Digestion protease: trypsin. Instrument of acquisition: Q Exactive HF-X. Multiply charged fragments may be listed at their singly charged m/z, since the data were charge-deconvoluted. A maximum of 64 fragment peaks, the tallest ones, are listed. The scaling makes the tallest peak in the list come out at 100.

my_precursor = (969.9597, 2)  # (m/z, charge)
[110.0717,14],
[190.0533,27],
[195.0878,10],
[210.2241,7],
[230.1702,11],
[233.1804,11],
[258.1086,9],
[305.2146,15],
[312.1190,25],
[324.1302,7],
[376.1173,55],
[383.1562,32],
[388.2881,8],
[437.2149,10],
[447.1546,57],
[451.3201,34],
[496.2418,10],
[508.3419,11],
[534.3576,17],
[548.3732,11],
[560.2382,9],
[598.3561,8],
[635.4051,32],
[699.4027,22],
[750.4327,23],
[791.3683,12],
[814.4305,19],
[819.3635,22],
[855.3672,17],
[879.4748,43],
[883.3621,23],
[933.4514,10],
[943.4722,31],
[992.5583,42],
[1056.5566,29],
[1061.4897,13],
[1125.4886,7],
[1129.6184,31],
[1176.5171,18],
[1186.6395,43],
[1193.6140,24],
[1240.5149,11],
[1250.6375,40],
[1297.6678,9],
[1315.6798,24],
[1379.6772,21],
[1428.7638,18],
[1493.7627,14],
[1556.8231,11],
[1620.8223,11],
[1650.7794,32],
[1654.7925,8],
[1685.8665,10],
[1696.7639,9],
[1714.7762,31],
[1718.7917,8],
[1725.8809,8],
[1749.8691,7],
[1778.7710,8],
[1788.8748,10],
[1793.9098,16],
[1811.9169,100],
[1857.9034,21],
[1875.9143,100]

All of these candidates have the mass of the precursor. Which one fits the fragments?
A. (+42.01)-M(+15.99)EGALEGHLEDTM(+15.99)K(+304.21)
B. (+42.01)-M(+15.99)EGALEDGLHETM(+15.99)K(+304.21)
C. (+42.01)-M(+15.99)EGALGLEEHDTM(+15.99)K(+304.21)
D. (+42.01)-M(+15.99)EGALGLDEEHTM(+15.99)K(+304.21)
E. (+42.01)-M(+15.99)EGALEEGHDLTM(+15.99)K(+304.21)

Candidate A.

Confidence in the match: 0.99
Labelled peaks:
imm(H)	110.07
b1	190.05
internal-EGA	258.11
whole tag	305.21
b3-CH4SO	312.12
internal-EGH	324.13
b3	376.12
b4-CH4SO	383.16
internal-LEGH	437.21
b4	447.15
y1	451.32
b5-CH4SO	496.24
y2-CH4SO	534.36
b5	560.24
y2	598.36
y3-CH4SO	635.41
y3	699.40
y4-CH4SO	750.43
y4	814.43
b8-CH4SO	819.36
a8	855.37
y5-CH4SO	879.47
b8	883.36
y5	943.47
y6-CH4SO	992.56
y6	1056.56
b10-CH4SO	1061.49
b10	1125.49
y7-CH4SO	1129.62
b11-CH4SO	1176.52
y8-CH4SO	1186.64
y7	1193.61
b11	1240.51
y8	1250.64
y9-CH4SO	1315.68
y9	1379.68
y10-CH4SO	1428.76
y12-CH4SO	1556.82
y12	1620.82
y13-CH4SO	1685.87
y13	1749.87